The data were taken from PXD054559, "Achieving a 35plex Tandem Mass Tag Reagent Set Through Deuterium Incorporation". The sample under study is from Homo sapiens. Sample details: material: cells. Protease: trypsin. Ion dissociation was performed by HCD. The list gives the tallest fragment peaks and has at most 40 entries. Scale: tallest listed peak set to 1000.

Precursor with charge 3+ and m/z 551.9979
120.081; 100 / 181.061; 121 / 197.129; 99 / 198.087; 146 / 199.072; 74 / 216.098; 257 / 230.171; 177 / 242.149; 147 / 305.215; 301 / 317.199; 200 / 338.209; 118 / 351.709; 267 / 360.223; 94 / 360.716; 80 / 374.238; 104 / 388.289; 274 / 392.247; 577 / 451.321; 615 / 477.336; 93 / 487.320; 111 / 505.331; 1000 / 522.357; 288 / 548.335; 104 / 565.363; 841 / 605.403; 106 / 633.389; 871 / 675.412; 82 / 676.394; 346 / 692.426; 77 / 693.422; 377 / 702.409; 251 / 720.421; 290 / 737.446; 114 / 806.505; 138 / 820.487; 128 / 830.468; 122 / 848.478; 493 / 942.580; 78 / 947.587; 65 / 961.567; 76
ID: (+304.21)-SLQSQLQNK(+304.21)
Reliability: confident, 99%
Other candidates: n/a
Mods: a TMTpro tag on the N-terminus and a TMTpro tag on K9 | Molecular formula: C59[13C]14H126N16[15N]4O22 | Intensity explained: 76% | Cleavages seen: 8 of 8 | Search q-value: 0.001 | From protein: Golgin subfamily B member 1 (GOLGB1, Q14789) | Taxon: Homo sapiens | Precursor neutral mass: 1652.972 Da | Residues the ladder does not order: none
Fragment annotation:
120.081; 100 (?) / 181.061; 121 (?) / 197.129; 99 (?) / 198.087; 146 (int QS-H2O) / 199.072; 74 (?) / 216.098; 257 (int QS) / 230.171; 177 (?) / 242.149; 147 (int LQ) / 305.215; 301 (intact tag) / 317.199; 200 (?) / 338.209; 118 (?) / 351.709; 267 (?) / 360.223; 94 (?) / 360.716; 80 (?) / 374.238; 104 (?) / 388.289; 274 (?) / 392.247; 577 (b1+) / 451.321; 615 (y1+) / 477.336; 93 (a2+) / 487.320; 111 (b2-H2O+) / 505.331; 1000 (b2+) / 522.357; 288 (?) / 548.335; 104 (y2-NH3+) / 565.363; 841 (y2+) / 605.403; 106 (?) / 633.389; 871 (b3+) / 675.412; 82 (y3-H2O+) / 676.394; 346 (y3-NH3+) / 692.426; 77 (a4+) / 693.422; 377 (y3+) / 702.409; 251 (b4-H2O+) / 720.421; 290 (b4+) / 737.446; 114 (?) / 806.505; 138 (y4+) / 820.487; 128 (a5+) / 830.468; 122 (b5-H2O+) / 848.478; 493 (b5+) / 942.580; 78 (?) / 947.587; 65 (?) / 961.567; 76 (b6+)